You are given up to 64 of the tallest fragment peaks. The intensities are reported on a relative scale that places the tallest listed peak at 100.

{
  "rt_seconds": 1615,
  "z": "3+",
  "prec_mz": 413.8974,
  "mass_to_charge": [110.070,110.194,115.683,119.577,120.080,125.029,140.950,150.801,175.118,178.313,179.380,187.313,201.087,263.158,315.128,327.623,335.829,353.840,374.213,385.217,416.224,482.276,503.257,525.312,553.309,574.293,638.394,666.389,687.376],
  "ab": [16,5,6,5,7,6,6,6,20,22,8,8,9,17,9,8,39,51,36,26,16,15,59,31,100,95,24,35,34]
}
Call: IRDPALAEQAR
Reliability: high
Modifications: none
Chemical formula: C52H90N18O17
Intensity explained: 67%
Bonds covered: 7 of 10
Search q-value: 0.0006
Precursor neutral mass: 1238.670 Da
Termini: one end was not made by the enzyme
Peak labels:
- y1, 175.118
- int. AE, 201.087
- y3, 374.213
- b3, 385.217
- b4, 482.276
- y4, 503.257
- a5, 525.312
- b5, 553.309
- y5, 574.293
- a6, 638.394
- b6, 666.389
- y6, 687.376

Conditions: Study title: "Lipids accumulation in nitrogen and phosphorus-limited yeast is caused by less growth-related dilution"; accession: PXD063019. Species in the dataset: Yarrowia lipolytica and Rhodotorula toruloides. Sample details: strain: IFO0880; material: cells; method: label-free data-dependent acquisition, Orbitrap Fusion Lumos. Peptides were produced with trypsin as the protease. Spectra were acquired by HCD fragmentation.